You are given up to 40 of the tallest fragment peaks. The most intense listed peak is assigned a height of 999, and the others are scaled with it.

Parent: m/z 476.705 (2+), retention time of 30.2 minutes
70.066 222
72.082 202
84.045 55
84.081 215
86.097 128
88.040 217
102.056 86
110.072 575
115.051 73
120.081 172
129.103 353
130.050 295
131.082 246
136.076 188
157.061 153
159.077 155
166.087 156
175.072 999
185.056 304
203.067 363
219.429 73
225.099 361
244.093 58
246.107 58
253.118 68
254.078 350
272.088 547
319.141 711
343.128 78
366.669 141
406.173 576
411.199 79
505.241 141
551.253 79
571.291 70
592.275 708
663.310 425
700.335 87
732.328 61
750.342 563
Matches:
  DSSASVSHY [secure]
Matched intensity: 74%
Bond coverage: 6 of 8
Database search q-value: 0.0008
Species: Homo sapiens
Neutral mass: 951.395 Da
Stretches of unproven order: D1-S2, H8-Y9
Labelled peaks: 72.082 is imm. V | 88.040 is a1 | 110.072 is imm. H | 131.082 is int SA-CO | 136.076 is imm. Y | 159.077 is int SA | 175.072 is a2 | 185.056 is b2-H2O | 203.067 is b2 | 225.099 is int SH | 246.107 is int SSA | 272.088 is b3-H2O | 319.141 is y2 | 343.128 is b4-H2O | 366.669 is y7-H2O²⁺ | 406.173 is y3 | 411.199 is int SVSH | 505.241 is y4 | 592.275 is y5 | 663.310 is y6 | 732.328 is y7-H2O | 750.342 is y7

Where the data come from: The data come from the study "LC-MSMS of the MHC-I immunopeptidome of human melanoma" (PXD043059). This one is from Homo sapiens. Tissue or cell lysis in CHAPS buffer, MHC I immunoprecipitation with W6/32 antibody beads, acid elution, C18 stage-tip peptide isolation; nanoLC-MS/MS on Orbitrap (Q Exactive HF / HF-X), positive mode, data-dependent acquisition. Experimental condition: extract: MHC class I immunoprecipitated peptides. These are peptides measured without any protease digest.